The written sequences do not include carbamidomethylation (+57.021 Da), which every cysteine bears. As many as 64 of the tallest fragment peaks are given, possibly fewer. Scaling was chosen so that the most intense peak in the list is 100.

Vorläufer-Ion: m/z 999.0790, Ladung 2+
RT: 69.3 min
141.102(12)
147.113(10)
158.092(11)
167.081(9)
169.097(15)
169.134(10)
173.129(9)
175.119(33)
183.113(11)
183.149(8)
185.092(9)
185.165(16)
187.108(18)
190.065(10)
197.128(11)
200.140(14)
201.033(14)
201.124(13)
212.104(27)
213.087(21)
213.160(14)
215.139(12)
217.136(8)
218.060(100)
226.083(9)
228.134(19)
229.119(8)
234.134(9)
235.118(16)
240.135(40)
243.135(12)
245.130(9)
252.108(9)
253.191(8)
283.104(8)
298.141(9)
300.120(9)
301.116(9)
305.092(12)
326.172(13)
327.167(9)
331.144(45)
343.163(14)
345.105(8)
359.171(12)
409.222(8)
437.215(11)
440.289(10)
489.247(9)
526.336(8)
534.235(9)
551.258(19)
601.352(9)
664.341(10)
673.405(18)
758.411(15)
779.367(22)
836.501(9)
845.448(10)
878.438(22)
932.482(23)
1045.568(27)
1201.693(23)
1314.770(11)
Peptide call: no reliable match

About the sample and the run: The protease here was trypsin. Peptides were fragmented with HCD.